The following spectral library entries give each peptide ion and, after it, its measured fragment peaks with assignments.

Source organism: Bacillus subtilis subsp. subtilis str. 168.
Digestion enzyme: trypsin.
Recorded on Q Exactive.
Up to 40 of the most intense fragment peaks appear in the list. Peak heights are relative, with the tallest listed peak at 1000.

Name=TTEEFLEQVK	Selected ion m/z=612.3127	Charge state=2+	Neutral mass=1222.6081
1) m=101.072;h=264 = imm Q
2) m=110.073;h=162
3) m=113.072;h=1000
4) m=120.082;h=101 = imm F
5) m=124.299;h=99
6) m=129.103;h=970 = y1-H2O
7) m=130.087;h=681 = y1-NH3
8) m=136.076;h=273
9) m=147.060;h=261
10) m=147.114;h=289 = y1
11) m=157.097;h=587
12) m=159.078;h=137
13) m=161.075;h=569
14) m=175.109;h=799 = a2
15) m=185.093;h=482 = b2-H2O
16) m=189.070;h=108
17) m=197.127;h=136
18) m=203.103;h=665 = b2
19) m=211.804;h=639
20) m=215.140;h=287
21) m=235.121;h=117
22) m=244.094;h=223
23) m=259.093;h=102
24) m=314.136;h=226 = b3-H2O
25) m=374.240;h=212 = y3
26) m=381.226;h=774
27) m=494.310;h=253
28) m=503.285;h=258 = y4
29) m=557.498;h=106
30) m=581.297;h=192
31) m=603.327;h=111
32) m=609.341;h=189
33) m=616.366;h=271 = y5
34) m=634.921;h=99
35) m=722.421;h=454
36) m=763.435;h=291 = y6
37) m=788.851;h=104
38) m=835.507;h=294
39) m=892.479;h=214 = y7
40) m=1021.522;h=593 = y8
Match confidence: 99%

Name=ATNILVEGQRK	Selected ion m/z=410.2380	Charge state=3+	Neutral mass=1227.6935
1) m=100.076;h=554
2) m=120.081;h=629
3) m=127.087;h=188
4) m=129.103;h=292 = y1-H2O
5) m=136.077;h=118
6) m=145.098;h=697 = a2
7) m=145.109;h=113
8) m=147.113;h=179 = y1
9) m=155.082;h=258 = b2-H2O
10) m=173.092;h=386 = b2
11) m=185.140;h=561
12) m=185.164;h=303
13) m=200.140;h=821
14) m=201.123;h=582
15) m=211.716;h=231
16) m=211.741;h=156
17) m=215.139;h=321
18) m=216.098;h=498
19) m=228.134;h=304
20) m=229.119;h=472
21) m=238.217;h=115
22) m=261.155;h=117
23) m=292.360;h=115
24) m=293.113;h=135
25) m=309.170;h=147 = y5^2
26) m=329.183;h=120 = TNI internal
27) m=358.706;h=324 = y6^2
28) m=362.175;h=201
29) m=415.249;h=354 = y7^2
30) m=419.568;h=146
31) m=435.196;h=245
32) m=488.295;h=467 = y4
33) m=501.228;h=133
34) m=528.810;h=126 = y9^2
35) m=577.297;h=610
36) m=579.336;h=115 = y10^2
37) m=617.338;h=602 = y5
38) m=706.332;h=343
39) m=716.403;h=740 = y6
40) m=829.493;h=1000 = y7
Match confidence: 99%